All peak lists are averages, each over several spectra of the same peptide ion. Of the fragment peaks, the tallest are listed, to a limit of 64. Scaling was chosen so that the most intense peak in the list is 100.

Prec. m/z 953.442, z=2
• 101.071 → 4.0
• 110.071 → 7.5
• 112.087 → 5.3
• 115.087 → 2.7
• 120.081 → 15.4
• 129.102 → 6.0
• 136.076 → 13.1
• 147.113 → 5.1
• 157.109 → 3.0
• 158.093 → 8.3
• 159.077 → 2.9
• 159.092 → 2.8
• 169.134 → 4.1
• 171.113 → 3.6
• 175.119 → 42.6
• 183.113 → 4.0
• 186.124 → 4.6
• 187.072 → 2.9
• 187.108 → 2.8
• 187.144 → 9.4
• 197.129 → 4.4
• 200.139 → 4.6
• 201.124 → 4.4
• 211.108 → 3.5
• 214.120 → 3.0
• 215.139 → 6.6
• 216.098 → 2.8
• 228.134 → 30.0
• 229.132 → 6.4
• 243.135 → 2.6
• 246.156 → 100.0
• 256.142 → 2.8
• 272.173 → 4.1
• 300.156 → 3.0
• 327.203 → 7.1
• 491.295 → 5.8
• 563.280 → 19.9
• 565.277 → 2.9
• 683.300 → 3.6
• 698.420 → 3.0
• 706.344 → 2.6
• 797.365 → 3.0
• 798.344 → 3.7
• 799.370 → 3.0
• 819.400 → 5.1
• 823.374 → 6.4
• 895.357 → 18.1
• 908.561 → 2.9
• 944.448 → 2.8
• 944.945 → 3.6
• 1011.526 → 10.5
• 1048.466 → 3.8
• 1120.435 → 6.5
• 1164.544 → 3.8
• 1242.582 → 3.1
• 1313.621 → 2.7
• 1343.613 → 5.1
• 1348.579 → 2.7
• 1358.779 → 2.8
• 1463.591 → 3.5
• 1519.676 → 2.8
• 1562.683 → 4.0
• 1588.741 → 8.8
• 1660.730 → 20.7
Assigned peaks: immonium R-17 (112.09), immonium F (120.08), immonium Y (136.08), y1-18 (157.11), y1-17 (158.09), int(DA-28) (159.08), y1 (175.12), int(NV-28) (186.12), int(DA) (187.07), a2 (200.14), b2-17 (211.11), int(NV) (214.12), b2 (228.13), y2-17 (229.13), y2 (246.16), b3 (327.20), b5 (563.28), y5 (565.28), y7 (799.37), b8 (895.36), y9 (1011.53), y12 (1343.61), y13-17 (1463.59), b15 (1660.73)
Rank 1: LNVVDC[Carbamidomethyl]GDLVYAFGDAR, carrying a sodium ion in place of a proton (+21.982 Da) at an undetermined site, 0.99
Protein match: Agmatinase (speB, P60651) | Location: 83-99

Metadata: Organism of origin: Escherichia coli. Precursors were fragmented using HCD.